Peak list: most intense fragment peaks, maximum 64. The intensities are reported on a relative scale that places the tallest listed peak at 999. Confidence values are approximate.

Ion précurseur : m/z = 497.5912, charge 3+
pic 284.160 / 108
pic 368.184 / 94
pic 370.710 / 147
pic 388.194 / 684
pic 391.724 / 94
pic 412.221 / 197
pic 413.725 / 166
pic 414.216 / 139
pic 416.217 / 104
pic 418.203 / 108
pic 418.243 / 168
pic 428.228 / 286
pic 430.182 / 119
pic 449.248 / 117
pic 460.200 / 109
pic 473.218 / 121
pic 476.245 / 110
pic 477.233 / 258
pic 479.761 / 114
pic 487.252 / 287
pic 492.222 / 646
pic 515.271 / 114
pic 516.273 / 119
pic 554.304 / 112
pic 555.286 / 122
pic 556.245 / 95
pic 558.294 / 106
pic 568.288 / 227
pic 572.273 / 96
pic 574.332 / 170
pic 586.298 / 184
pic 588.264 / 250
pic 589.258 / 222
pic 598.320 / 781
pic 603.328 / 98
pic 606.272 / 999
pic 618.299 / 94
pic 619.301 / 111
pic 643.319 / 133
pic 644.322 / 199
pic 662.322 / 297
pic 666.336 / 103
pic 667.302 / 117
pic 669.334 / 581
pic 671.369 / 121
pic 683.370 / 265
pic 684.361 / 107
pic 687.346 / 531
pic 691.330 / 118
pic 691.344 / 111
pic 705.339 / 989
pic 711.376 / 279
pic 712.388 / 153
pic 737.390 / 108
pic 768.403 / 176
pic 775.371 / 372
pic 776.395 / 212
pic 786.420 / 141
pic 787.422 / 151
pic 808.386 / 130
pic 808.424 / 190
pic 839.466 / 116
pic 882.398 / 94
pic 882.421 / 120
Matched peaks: 477.233 y4; 606.272 y5; 705.339 y6; 414.216 b3; 515.271 b4; 586.298 b5; 687.346 b6; 786.420 b7; 460.200 y4-NH3; 588.264 y5-H2O; 589.258 y5-NH3; 568.288 b5-H2O; 669.334 b6-H2O; 768.403 b7-H2O; 473.218 HYTA internal
Peptide candidates:
- IHYTATVVENESK | near certain, 99%
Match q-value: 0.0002 | Residues whose order the peaks leave open: I1-Y3, N10-K13

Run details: Sample source (organism): Phocaeicola dorei CL02T00C15. Biofilms in SAB+ medium under anaerobic conditions; tryptic digestion; label-free nanoLC (C18 PepSep) coupled to timsTOF Pro in DDA-PASEF mode. Sample conditions: strain: CL02T00C15; medium: SAB+ broth. Digestion: trypsin. The experiment used timsTOF Pro as its mass spectrometer.